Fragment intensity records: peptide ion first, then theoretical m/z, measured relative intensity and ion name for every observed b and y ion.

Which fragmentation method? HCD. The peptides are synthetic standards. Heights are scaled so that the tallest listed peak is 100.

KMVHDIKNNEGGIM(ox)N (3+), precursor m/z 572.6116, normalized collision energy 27
133.061 76 y1
260.143 2 b2
280.096 36 y2
306.152 2 b5++
359.211 4 b3
362.694 2 b6++
393.180 2 y3
426.742 3 b7++
483.763 2 b8++
496.270 8 b4
540.785 4 b9++
605.306 6 b10++
611.297 9 b5
633.817 3 b11++
662.327 36 b12++
679.312 2 y12++
718.869 100 b13++
724.381 9 b6
792.387 89 b14++
794.366 3 y14++

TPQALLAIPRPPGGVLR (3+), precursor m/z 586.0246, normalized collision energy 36
175.119 15 y1
199.108 8 b2
288.203 1 y2
299.687 1 y6++
327.166 4 b3
348.214 5 y7++
398.203 9 b4
426.264 2 y8++
444.293 1 y4
474.791 20 y9++
501.314 1 y5
511.287 3 b5
531.327 18 b10++
531.333 18 y10++
566.851 51 y11++
598.367 2 y6
623.393 64 y12++
624.372 1 b6
628.380 1 b12++
679.935 63 y13++
695.409 19 b7
695.420 19 y7
715.454 100 y14++
779.483 66 y15++
828.009 8 y16++
948.574 2 y9
1132.695 1 y11

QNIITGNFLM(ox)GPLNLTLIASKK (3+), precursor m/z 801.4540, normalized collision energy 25
147.113 17 y1
243.109 72 b2
356.193 49 b3
433.277 16 y4
469.277 17 b4
570.325 11 b5
627.893 25 y12++
888.508 17 y16++
917.019 52 y17++
967.543 100 y18++
1024.085 55 y19++

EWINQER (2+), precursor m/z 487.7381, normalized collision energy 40
175.119 70 y1
304.162 18 y2
316.129 3 b2
432.220 23 y3
546.263 100 y4
659.347 83 y5
845.426 3 y6

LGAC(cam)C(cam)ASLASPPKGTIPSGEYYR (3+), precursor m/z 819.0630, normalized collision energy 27
171.113 32 b2
175.119 9 y1
242.150 16 b3
402.181 17 b4
436.201 25 y7++
562.211 7 b5
684.351 9 y12++
720.280 5 b7
732.878 100 y13++
736.355 13 b15++
776.394 45 y14++
811.912 27 y15++
868.454 22 y16++
871.394 84 y7
904.402 6 b9
911.970 49 y17++
913.450 8 b19++
947.489 45 y18++
984.479 9 y8
1027.504 59 y19++
1085.526 10 y9
1107.520 26 y20++
1142.548 10 y10
1143.038 8 y21++
1171.549 24 y22++
1464.748 8 y13

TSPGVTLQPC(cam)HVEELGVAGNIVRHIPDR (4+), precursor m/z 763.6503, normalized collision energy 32
175.119 71 y1
189.087 27 b2
387.199 13 y3
588.833 11 y10++
624.352 19 y11++
625.346 9 y17+++
656.361 13 b7
671.033 22 y18+++
702.397 58 y13++
756.727 100 y20+++
758.939 35 y14++
823.460 17 y15++
837.108 10 y22+++
870.790 57 y23+++
887.982 80 y16++
922.820 29 y25+++
937.516 40 y17++
1006.045 20 y18++
1134.587 86 y20++
1198.616 12 y21++

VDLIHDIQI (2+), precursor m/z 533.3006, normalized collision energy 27
132.102 56 y1
215.103 46 b2
260.160 14 y2
328.187 15 b3
347.182 12 b6++
403.724 8 b7++
467.753 15 b8++
578.330 9 b5
625.330 12 y5
693.357 65 b6
738.414 9 y6
806.441 100 b7
851.499 24 y7
934.499 73 b8
966.525 21 y8

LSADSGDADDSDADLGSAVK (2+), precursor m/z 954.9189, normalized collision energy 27
147.113 21 y1
201.123 42 b2
246.181 20 y2
272.160 6 b3
317.218 20 y3
387.187 54 b4
404.250 23 y4
461.272 73 y5
474.219 21 b5
531.241 11 b6
574.356 60 y6
646.268 33 b7
689.383 32 y7
717.305 16 b8
718.313 9 y15++
760.420 37 y8
761.829 16 y16++
819.342 11 y17++
832.332 17 b9
854.861 30 y18++
875.447 30 y9
898.377 18 y19++
947.359 13 b10
962.479 58 y10
1034.391 4 b11
1077.506 60 y11
1149.418 7 b12
1192.533 100 y12
1220.455 3 b13
1263.570 77 y13
1335.482 12 b14
1378.597 39 y14
1435.618 76 y15
1448.566 4 b15
1522.650 52 y16
1637.677 24 y17
1708.714 8 y18
1795.746 2 y19

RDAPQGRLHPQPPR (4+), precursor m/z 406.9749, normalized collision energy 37
175.119 41 y1
185.116 2 y3++
220.616 1 b4++
272.135 19 b2
272.172 15 y2
284.646 1 b5++
297.672 8 y5++
343.172 21 b3
344.521 1 b9+++
353.205 2 y9+++
366.201 1 y6++
369.224 100 y3
376.872 1 b10+++
391.207 48 b7++
419.558 1 b11+++
428.242 1 y11+++
440.225 2 b4
447.749 10 b8++
497.283 16 y4
516.278 51 b9++
529.304 2 y9++
564.805 1 b10++
568.284 4 b5
593.334 1 y10++
594.336 13 y5
625.305 6 b6
628.834 1 b11++
641.860 1 y11++
677.379 1 y12++
731.395 1 y6
734.892 1 y13++
781.406 1 b7
844.479 1 y7
894.490 6 b8

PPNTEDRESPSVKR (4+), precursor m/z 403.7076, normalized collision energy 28
175.119 9 y1
293.687 4 y5++
303.214 12 y2
320.186 6 y8+++
337.203 2 y6++
358.528 12 y9+++
402.282 7 y3
473.239 5 y12+++
489.314 6 y4
505.590 100 y13+++
513.728 18 b9++
537.289 8 y9++
539.246 4 b5
586.367 5 y5
601.810 8 y10++
605.770 11 b11++
652.334 24 y11++
709.355 32 y12++

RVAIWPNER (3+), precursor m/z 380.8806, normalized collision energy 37
175.119 66 y1
256.177 12 b2
258.132 6 y4++
304.162 11 y2
327.214 64 b3
418.204 31 y3
440.298 68 b4
515.257 100 y4
626.377 5 b5
701.337 3 y5

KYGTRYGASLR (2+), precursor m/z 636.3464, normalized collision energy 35
175.119 100 y1
292.166 7 b2
411.733 5 y7++
490.767 9 y9++
503.294 15 y5
549.291 7 b10++
572.299 20 y10++
606.336 27 b5
666.357 33 y6
984.490 9 b9
1097.574 23 b10

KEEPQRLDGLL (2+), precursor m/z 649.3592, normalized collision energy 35
132.102 11 y1
245.186 4 y2
258.145 11 b2
302.207 1 y3
384.704 2 b6++
387.187 19 b3
417.234 1 y4
441.246 2 b7++
456.269 2 y8++
498.759 12 b8++
527.270 9 b9++
583.812 11 b10++
612.299 1 b5
686.420 6 y6
768.400 3 b6
814.478 5 y7
881.484 5 b7
911.531 100 y8
996.511 5 b8
1040.573 37 y9
1053.532 8 b9
1166.616 3 b10
1169.616 39 y10

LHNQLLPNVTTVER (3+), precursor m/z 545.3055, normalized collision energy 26
175.119 4 y1
251.150 5 b2
303.166 4 y5++
303.672 11 b5++
352.701 2 y6++
360.214 6 b6++
403.230 7 y3
408.740 3 b7++
458.248 100 y8++
465.761 4 b8++
493.252 15 b4
504.278 24 y4
514.790 6 y9++
515.296 10 b9++
565.819 3 b10++
571.332 4 y10++
605.325 53 y5
606.336 54 b5
704.394 17 y6
719.420 81 b6
818.437 11 y7
915.489 43 y8
930.516 11 b8
1029.584 2 b9